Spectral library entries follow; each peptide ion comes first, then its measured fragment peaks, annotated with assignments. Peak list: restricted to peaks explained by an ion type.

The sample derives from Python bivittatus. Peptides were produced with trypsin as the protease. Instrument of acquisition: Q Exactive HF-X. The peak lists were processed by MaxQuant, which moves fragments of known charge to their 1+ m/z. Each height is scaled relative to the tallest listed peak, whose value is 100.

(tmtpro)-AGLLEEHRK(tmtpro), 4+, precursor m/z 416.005
110.072,8 [immonium H]
305.214,16 [cleaved tag]
348.257,6 [a1]
376.251,24 [b1]
433.273,100 [b2]
451.320,7 [y1]
518.362,22 [a3]
546.357,47 [b3]
552.252,3 [int. EEHR]
607.420,3 [y2]
659.442,4 [b4]
727.452,3 [y3-NH3]
744.479,22 [y3]
873.522,19 [y4]
984.551,11 [y5-H2O]
1002.565,58 [y5]
1115.649,43 [y6]
Conf.: 0.99

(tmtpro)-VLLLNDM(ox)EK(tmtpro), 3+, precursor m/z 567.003
230.077,5 [int. ND]
263.070,5 [int. DM(ox)]
305.214,21 [cleaved tag]
343.161,5 [int. LND]
376.288,13 [a1]
404.283,50 [b1]
451.320,61 [y1]
517.367,89 [b2]
562.353,14 [y2-H2O]
580.363,38 [y2]
602.456,8 [a3]
630.451,100 [b3]
663.400,13 [y3-CH4SO]
727.398,9 [y3]
743.535,23 [b4]
778.427,10 [y4-CH4SO]
857.578,6 [b5]
892.469,8 [y5-CH4SO]
972.603,7 [b6]
Conf.: 0.99

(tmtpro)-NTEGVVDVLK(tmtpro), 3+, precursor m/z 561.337
157.097,3 [int. GV]
187.108,9 [int. VD-CO]
215.103,10 [int. VD]
305.214,8 [cleaved tag]
314.171,4 [int. VVD]
419.257,7 [b1]
451.320,70 [y1]
520.305,9 [b2]
564.404,59 [y2]
631.337,7 [b3-H2O]
649.347,25 [b3]
663.472,9 [y3]
706.369,100 [b4]
777.443,12 [a5]
778.499,17 [y4]
787.427,3 [b5-H2O]
805.438,53 [b5]
877.568,4 [y5]
904.505,4 [b6]
1019.532,35 [b7]
Conf.: 0.99

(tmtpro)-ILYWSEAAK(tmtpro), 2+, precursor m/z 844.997
159.092,5 [immonium W]
305.214,43 [cleaved tag]
390.304,43 [a1]
418.298,100 [b1]
451.320,52 [y1]
503.387,5 [a2]
522.357,30 [y2]
531.383,68 [b2]
593.394,33 [y3]
666.451,14 [a3]
694.446,62 [b3]
722.437,16 [y4]
809.469,45 [y5]
852.530,12 [a4]
880.526,21 [b4]
949.552,5 [b5-H2O]
967.557,14 [b5]
995.548,34 [y6]
1078.591,8 [b6-H2O]
1096.600,21 [b6]
1158.611,24 [y7]
1167.637,22 [b7]
1238.675,14 [b8]
1271.696,24 [y8]
1688.986,94 [parent]
Conf.: 0.99

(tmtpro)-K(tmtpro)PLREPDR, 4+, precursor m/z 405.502
112.087,10 [immonium R-NH3]
158.092,8 [y1-NH3]
175.119,100 [y1]
305.214,63 [cleaved tag]
387.199,35 [y3]
516.242,11 [y4]
708.367,9 [int. PLREPD]
737.516,42 [b1]
865.453,38 [y7-NH3]
882.478,8 [y7]
1618.988,88 [parent]
Conf.: 0.99